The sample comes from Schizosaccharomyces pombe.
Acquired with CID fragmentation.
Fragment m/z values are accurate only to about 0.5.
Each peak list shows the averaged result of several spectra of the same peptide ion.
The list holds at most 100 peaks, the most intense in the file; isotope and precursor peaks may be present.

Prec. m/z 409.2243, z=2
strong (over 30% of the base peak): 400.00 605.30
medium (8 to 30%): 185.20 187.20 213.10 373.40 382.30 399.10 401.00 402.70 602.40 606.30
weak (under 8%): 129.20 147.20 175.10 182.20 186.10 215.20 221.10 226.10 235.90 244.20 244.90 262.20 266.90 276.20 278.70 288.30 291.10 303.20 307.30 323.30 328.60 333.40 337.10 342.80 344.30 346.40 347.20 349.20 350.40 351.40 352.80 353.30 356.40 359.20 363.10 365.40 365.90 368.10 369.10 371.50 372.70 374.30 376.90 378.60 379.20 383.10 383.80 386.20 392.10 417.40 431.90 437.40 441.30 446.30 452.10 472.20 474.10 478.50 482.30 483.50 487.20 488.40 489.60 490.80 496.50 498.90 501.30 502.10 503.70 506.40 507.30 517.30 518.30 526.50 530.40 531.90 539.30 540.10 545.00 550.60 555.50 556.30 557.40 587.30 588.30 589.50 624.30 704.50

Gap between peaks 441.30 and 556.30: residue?
The gap is 115.00, which matches aspartate (D), residue mass 115.03.

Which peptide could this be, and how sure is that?
- LVLDDSR | fairly confident

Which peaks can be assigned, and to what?
175.10,y1
185.20,a2
213.10,b2
262.20,y2
400.00,p-H2O++
441.30,b4
556.30,b5
557.40,b5 isotope
587.30,y5-H2O
605.30,y5
606.30,y5 isotope